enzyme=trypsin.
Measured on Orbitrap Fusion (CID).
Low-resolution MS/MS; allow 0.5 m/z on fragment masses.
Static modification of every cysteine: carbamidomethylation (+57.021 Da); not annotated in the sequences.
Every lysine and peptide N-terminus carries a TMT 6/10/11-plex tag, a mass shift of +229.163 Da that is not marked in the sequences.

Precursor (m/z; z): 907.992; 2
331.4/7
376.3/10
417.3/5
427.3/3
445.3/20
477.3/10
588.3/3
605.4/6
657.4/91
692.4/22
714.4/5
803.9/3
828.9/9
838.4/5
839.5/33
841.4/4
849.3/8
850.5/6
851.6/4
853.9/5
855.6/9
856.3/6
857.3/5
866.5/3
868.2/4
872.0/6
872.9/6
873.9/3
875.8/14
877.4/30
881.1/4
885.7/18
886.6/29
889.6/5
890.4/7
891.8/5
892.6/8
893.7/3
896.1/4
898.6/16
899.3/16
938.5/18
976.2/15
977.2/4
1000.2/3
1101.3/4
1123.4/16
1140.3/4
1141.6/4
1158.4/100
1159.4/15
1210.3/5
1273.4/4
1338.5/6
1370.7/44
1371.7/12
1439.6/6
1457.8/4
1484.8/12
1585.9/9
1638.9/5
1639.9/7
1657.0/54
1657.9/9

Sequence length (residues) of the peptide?
It contains 12 residues.

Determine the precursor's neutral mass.
The neutral mass is 1813.969 Da, from (m/z − 1.00728) × 2.

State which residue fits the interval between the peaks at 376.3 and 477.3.
They sit 101.0 apart, and that matches threonine (T) (residue mass 101.0).

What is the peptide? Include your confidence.
#1 TNPDGYVFSQTK 0.99

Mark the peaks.
376.3 [y_1] | 477.3 [y_2] | 605.4 [y_3] | 692.4 [y_4] | 839.5 [y_5] | 938.5 [y_6] | 1370.7 [y_10] | 1484.8 [y_11] | 445.3 [b_2] | 657.4 [b_4] | 714.4 [b_5] | 877.4 [b_6] | 1123.4 [b_8] | 1338.5 [b_10] | 1439.6 [b_11] | 588.3 [y_3-NH3] | 1141.6 [y_8-NH3] | 427.3 [b_2-H2O] | 417.3 [a_2] | 899.3 [p-H2O^2] | 1371.7 [y_10 13C]

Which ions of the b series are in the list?
b2, b4, b5, b6, b8, b10 and b11.